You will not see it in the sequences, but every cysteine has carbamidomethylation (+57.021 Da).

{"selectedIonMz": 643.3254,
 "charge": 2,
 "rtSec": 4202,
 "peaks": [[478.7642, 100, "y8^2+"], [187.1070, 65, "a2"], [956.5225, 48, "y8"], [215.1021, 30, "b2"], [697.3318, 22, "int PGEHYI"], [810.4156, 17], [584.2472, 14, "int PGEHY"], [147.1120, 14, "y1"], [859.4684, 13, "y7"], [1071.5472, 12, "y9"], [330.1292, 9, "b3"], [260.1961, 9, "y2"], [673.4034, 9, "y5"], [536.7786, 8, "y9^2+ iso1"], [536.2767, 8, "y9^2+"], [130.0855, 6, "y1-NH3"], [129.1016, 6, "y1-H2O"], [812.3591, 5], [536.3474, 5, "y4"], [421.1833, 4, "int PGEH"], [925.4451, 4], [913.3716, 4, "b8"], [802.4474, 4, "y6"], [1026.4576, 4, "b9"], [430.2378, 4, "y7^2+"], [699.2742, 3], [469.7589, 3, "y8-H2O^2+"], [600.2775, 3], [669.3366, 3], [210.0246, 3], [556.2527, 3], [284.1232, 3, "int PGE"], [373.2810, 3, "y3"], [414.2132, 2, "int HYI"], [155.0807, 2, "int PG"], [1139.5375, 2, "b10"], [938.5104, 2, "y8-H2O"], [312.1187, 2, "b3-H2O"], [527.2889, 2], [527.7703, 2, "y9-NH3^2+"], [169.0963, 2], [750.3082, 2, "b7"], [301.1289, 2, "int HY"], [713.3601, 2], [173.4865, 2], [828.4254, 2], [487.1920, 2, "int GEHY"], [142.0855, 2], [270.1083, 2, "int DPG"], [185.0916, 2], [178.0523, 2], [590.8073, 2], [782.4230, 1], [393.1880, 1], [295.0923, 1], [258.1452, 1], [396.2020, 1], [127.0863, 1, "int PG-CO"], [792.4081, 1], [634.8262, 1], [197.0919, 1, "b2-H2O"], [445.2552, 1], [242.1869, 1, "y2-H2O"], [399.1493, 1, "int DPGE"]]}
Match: DVDPGEHYIIK
Conf.: secure
Modifications: none
Monoisotopic mass: 1284.6350 Da
Mass error: +1.0 ppm
Matched intensity: 87%
Cleavages seen: 9 of 10
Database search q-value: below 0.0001
Taxon: Mus musculus
Neutral mass: 1284.636 Da
Stretches of unproven order: D1-V2

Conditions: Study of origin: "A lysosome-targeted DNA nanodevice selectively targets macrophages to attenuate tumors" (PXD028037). The analysed material came from Mus musculus. Proteolysis was carried out with trypsin. Instrument: Orbitrap Fusion Lumos, HCD.